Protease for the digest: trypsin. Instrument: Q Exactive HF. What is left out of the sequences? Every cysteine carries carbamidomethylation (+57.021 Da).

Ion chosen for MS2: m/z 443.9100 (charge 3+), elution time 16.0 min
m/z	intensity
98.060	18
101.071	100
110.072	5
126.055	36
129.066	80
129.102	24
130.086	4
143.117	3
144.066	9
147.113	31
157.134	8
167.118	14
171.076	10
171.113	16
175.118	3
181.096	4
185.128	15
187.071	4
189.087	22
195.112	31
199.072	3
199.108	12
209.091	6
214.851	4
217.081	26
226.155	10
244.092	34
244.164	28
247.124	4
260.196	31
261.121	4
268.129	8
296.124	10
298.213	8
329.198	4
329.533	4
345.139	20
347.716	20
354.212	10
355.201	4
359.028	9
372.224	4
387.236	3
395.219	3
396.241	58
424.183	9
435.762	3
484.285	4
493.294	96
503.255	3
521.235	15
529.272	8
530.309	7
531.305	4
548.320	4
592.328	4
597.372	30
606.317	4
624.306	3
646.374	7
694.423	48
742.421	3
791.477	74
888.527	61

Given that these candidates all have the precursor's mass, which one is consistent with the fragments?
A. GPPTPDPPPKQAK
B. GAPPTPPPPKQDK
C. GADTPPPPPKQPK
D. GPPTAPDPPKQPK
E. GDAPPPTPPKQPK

C

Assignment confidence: high, 99%
Annotated peaks: 147.113 -> y1, 244.164 -> y2, 372.224 -> y3, 597.372 -> y5, 694.423 -> y6, 347.716 -> y6++, 791.477 -> y7, 396.241 -> y7++, 888.527 -> y8, 493.294 -> y9++, 129.066 -> b2, 244.092 -> b3, 345.139 -> b4, 129.102 -> y1-H2O, 130.086 -> y1-NH3, 226.155 -> y2-H2O, 354.212 -> y3-H2O, 592.328 -> y11-H2O++, 424.183 -> b5-H2O, 521.235 -> b6-H2O, 101.071 -> a2, 167.118 -> internal PP-CO, 171.113 -> internal TP-CO, 181.096 -> internal TP-H2O, 187.071 -> internal AD, 189.087 -> internal DT-CO, 195.112 -> internal PP, 199.072 -> internal DT-H2O, 199.108 -> internal TP, 217.081 -> internal DT, 548.320 -> internal PPPKQ